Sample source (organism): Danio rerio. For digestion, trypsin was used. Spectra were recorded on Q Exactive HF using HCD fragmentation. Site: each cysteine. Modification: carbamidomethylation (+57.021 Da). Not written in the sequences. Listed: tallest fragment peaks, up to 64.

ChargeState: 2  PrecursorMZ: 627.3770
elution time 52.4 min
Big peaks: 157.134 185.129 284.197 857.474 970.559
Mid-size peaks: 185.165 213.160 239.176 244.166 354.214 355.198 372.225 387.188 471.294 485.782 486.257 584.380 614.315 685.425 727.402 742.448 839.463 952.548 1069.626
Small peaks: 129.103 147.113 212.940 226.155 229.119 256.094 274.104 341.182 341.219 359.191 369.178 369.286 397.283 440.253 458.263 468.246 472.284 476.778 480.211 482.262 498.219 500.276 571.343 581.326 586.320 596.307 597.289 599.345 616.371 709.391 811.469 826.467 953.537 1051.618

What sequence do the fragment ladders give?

The neutral mass of the precursor (m/z 627.3770, 2+) is 1252.739 Da.

y ladder, read from the C-terminal end, beginning with water plus a proton (19.018):
y1 147.113: +128.095 = K
y2 244.166: +97.053 = P
y3 372.225: +128.059 = Q
y4 471.294: +99.069 = V
y5 584.380: +113.086 = L/I
y6 685.425: +101.045 = T
y7 742.448: +57.023 = G
y8 857.474: +115.026 = a gap consistent with D
y9 970.559: +113.085 = L/I
y10 1069.626: +99.067 = V
End of the y ladder to MH+: 184.12 = a gap consistent with A + L/I

We read the b series from the N-terminus, starting from a proton (1.007):
b2 185.129: +184.122 = a gap consistent with A + L/I
b3 284.197: +99.068 = V
b4 397.283: +113.086 = L/I

These steps get as far as <184.122>VL<115.026>GTLVQPK, leaving the gaps open. Any L could be I.

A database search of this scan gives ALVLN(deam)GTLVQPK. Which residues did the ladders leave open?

- AL: calculated 184.121, observed 184.122
- N(deam): calculated 115.027, observed 115.026
Total: 1252.739 Da calculated, 1252.739 Da from the precursor.

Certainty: almost certain
Annotated peaks:
y1 147.113
y2 244.166
y3 372.225
y4 471.294
y5 584.380
y6 685.425
y7 742.448
y8 857.474
y9 970.559
y9²⁺ 485.782
y10 1069.626
b2 185.129
b3 284.197
b4 397.283
y1-H2O 129.103
y2-H2O 226.155
y3-H2O 354.214
y3-NH3 355.198
y8-H2O 839.463
y9-H2O 952.548
y9-NH3 953.537
y9-H2O²⁺ 476.778
y10-H2O 1051.618
a2 157.134
a4 369.286
internal-LV-CO 185.165
internal-LV 213.160
internal-LN(deam) 229.119
internal-N(deam)GT-H2O 256.094
internal-N(deam)GT 274.104
internal-LVQ 341.219
internal-LN(deam)GT 387.188